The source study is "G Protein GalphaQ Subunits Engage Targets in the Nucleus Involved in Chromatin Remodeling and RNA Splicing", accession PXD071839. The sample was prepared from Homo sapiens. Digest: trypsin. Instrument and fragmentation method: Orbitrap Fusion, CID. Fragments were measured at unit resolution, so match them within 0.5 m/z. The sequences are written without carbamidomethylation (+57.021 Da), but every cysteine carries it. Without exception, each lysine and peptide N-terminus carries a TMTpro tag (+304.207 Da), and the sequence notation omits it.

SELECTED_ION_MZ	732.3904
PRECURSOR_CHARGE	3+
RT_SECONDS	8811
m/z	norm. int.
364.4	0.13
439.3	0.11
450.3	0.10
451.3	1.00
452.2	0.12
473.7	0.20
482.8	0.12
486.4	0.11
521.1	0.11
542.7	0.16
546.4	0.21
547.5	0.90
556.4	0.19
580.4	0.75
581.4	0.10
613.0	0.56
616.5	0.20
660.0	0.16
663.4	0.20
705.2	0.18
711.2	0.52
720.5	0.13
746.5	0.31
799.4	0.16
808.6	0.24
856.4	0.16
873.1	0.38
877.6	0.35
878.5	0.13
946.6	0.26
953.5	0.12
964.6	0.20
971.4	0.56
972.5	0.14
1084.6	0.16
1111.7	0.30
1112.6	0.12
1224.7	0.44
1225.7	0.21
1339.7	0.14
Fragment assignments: y1 (451.3), b7-H2O^2 (547.5), y2 (580.4), b8^2 (613.0), y5 (971.4), b8 (1224.7), b12^2 (873.1), b5 (877.6), b4 (746.5), b7 (1111.7), b6-H2O (946.6), b11^2 (808.6), b2 (546.4), b8 isotope (1225.7), y7^2 (616.5), b6 (964.6), b7^2 (556.4), y6^2 (542.7), y4 (856.4), b11-H2O^2 (799.4), y8^2 (660.0), y6 (1084.6), y5 isotope (972.5), b9 (1339.7), b5 isotope (878.5), y3^2 (364.4), y5-H2O (953.5), b7 isotope (1112.6), y1 isotope (452.2), b6^2 (482.8), b5^2 (439.3), y5^2 (486.4), y2 isotope (581.4)
Proposed sequence: LQSIMSFLDEM(ox)EK
Reliability: almost certain
Alternative assignments: none in contention
Mass error: -0.8 ppm | Protein: Centrosomal protein of 131 kDa (CEP131, Q9UPN4) | Observed mass: 2194.149 Da | Order not fixed by the main ion series: L1-Q2, S3-I4